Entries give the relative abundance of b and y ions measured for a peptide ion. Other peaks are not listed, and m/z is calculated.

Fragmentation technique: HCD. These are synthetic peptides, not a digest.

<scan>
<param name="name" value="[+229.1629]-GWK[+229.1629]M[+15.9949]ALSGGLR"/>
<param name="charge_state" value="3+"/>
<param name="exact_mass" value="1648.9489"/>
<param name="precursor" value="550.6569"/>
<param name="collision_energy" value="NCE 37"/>
<mzs>175.119 415.768 489.278 673.399 681.884 682.390</mzs>
<intensities>100 20 40 40 40 40</intensities>
<annotation>"y1" "b3^2" "y5" "y7" "b9^2" "y10^2"</annotation>
</scan>

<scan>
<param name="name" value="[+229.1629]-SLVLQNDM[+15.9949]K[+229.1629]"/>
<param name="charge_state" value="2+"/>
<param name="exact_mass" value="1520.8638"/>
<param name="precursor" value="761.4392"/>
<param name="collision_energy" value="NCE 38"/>
<mzs>317.202 376.276 430.286 523.311 529.355 638.338 642.439 752.381 770.497 880.440 884.540 993.524 999.567 1092.592 1146.603</mzs>
<intensities>75 37 100 15 94 2 38 5 20 3 7 4 22 1 1</intensities>
<annotation>"b1" "y1" "b2" "y2" "b3" "y3" "b4" "y4" "b5" "y5" "b6" "y6" "b7" "y7" "b8"</annotation>
</scan>

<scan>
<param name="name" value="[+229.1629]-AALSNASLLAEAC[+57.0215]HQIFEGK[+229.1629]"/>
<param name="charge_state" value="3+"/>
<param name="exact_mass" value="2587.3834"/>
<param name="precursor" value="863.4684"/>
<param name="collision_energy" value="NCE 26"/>
<mzs>433.297 544.309 562.340 624.324 659.842 709.408 819.927 822.492 883.956 940.499 950.551 1078.554</mzs>
<intensities>50 33 33 17 17 67 50 67 100 67 33 17</intensities>
<annotation>"y2" "y7^2" "y3" "y8^2" "y9^2" "y4" "b14^2" "y5" "b15^2" "b16^2" "y6" "b18^2"</annotation>
</scan>

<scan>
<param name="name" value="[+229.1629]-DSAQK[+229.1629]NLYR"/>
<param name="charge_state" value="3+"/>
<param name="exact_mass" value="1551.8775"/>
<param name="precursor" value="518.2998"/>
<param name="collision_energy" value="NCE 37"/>
<mzs>175.119 338.182 345.197 432.229 451.266 494.795 503.266 551.816 561.335 604.851 608.359 631.325 689.890</mzs>
<intensities>100 7 23 12 5 40 18 97 11 53 49 11 58</intensities>
<annotation>"y1" "y2" "b1" "b2" "y3" "b5^2" "b3" "b6^2" "y7^2" "y8^2" "b7^2" "b4" "b8^2"</annotation>
</scan>

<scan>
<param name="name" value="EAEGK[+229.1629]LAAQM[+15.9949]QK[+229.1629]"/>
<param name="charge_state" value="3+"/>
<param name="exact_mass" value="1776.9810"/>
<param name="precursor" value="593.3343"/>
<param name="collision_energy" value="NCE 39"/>
<mzs>201.087 326.189 372.708 376.276 390.218 429.250 464.769 500.287 504.334 651.370 724.937 744.409 779.428 850.465 857.493 921.503 928.530 999.567</mzs>
<intensities>26 12 7 100 7 3 8 4 88 45 3 27 20 19 28 8 20 11</intensities>
<annotation>"b2" "y3^2" "b5^2" "y1" "y4^2" "b6^2" "b7^2" "b8^2" "y2" "y3" "y9^2" "b5" "y4" "y5" "b6" "y6" "b7" "b8"</annotation>
</scan>

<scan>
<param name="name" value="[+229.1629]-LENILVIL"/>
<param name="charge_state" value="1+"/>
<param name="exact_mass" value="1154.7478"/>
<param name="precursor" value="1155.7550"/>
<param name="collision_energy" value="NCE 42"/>
<mzs>343.254 472.297 586.340 699.424 812.508</mzs>
<intensities>40 68 100 25 8</intensities>
<annotation>"b1" "b2" "b3" "b4" "b5"</annotation>
</scan>

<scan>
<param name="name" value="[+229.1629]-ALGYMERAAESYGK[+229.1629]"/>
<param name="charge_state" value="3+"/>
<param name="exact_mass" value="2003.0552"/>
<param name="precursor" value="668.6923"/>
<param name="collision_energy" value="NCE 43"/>
<mzs>301.207 376.276 414.291 433.297 471.313 525.784 555.809 596.361 634.376 661.342 683.393 704.858 765.417 795.893 812.435 852.435 883.472 894.459 954.509</mzs>
<intensities>100 82 35 69 48 12 21 26 77 11 51 8 37 9 15 10 14 21 17</intensities>
<annotation>"b1" "y1" "b2" "y2" "b3" "b7^2" "y8^2" "y3" "b4" "b10^2" "y4" "b11^2" "b5" "y12^2" "y5" "y13^2" "y6" "b6" "y7"</annotation>
</scan>

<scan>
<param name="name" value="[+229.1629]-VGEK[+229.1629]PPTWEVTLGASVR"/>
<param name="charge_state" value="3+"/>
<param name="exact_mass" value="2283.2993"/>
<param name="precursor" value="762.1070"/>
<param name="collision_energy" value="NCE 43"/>
<mzs>175.119 274.187 329.239 361.219 386.260 436.784 485.310 489.278 515.303 584.361 602.362 677.400 703.410 706.880 741.922 791.456 802.478 841.980 872.561 885.509 931.521 978.541 1117.600 1218.648 1315.700 1412.753</mzs>
<intensities>99 12 57 8 28 80 26 48 91 60 27 34 47 17 100 24 73 19 24 13 41 8 34 17 37 78</intensities>
<annotation>"y1" "y2" "b1" "y3" "b2" "b4^2" "b5^2" "y5" "b3" "b7^2" "y6" "b8^2" "y7" "y13^2" "b9^2" "b10^2" "y8" "b11^2" "b4" "y14^2" "y9" "y16^2" "y10" "y11" "y12" "y13"</annotation>
</scan>

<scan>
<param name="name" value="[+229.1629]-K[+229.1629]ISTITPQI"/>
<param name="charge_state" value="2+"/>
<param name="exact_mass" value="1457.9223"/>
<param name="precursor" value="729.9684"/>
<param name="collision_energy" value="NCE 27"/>
<mzs>260.160 357.213 444.800 458.261 501.342 551.865 587.428 600.392 664.421 700.512 787.544 888.592 1001.676 1102.724</mzs>
<intensities>4 100 4 15 16 72 3 2 48 2 2 3 11 44</intensities>
<annotation>"y2" "y3" "b4^2" "y4" "b5^2" "b6^2" "b1" "b7^2" "b8^2" "b2" "b3" "b4" "b5" "b6"</annotation>
</scan>

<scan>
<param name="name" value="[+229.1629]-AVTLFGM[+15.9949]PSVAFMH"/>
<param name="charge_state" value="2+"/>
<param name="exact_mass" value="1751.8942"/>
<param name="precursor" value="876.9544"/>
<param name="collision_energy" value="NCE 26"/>
<mzs>156.077 287.117 301.207 400.276 434.186 501.323 505.223 604.291 614.407 761.476 788.376 818.497 965.533 992.433 1139.501 1149.618 1248.686 1319.723 1353.633 1466.792 1597.832</mzs>
<intensities>100 51 9 13 31 9 31 4 16 20 22 11 53 7 4 4 11 13 4 13 16</intensities>
<annotation>"y1" "y2" "b1" "b2" "y3" "b3" "y4" "y5" "b4" "b5" "y7" "b6" "b7" "y9" "y10" "b9" "b10" "b11" "y12" "b12" "b13"</annotation>
</scan>

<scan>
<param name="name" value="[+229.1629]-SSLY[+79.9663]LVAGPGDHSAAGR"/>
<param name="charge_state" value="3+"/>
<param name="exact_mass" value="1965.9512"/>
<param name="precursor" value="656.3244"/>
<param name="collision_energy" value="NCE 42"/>
<mzs>175.119 232.140 299.656 303.178 317.202 357.170 374.215 385.681 404.234 434.207 461.247 462.718 498.236 517.318 598.306 713.333 760.348 770.354 867.407 868.416 873.432 924.428 972.500 995.465 1043.538 1094.534 1100.559</mzs>
<intensities>22 5 11 7 13 5 17 7 20 30 41 24 5 77 66 9 100 17 15 6 52 20 12 17 4 3 2</intensities>
<annotation>"y1" "y2" "y6^2" "y3" "b1" "y7^2" "y4" "y8^2" "b2" "y9^2" "y5" "y10^2" "y11^2" "b3" "y6" "y7" "b4" "y8" "y9" "b15^2" "b5" "y10" "b6" "y11" "b7" "y12" "b8"</annotation>
</scan>

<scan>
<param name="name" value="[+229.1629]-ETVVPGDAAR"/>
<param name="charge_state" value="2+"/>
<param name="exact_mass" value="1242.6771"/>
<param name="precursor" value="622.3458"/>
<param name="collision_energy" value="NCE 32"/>
<mzs>175.119 246.156 317.193 359.213 432.220 460.260 489.242 559.329 586.294 658.397 685.363 784.431 812.472 885.479 927.498 998.536 1069.573</mzs>
<intensities>38 2 100 29 2 20 2 48 32 92 11 9 2 21 32 7 7</intensities>
<annotation>"y1" "y2" "y3" "b1" "y4" "b2" "y5" "b3" "y6" "b4" "y7" "y8" "b6" "y9" "b7" "b8" "b9"</annotation>
</scan>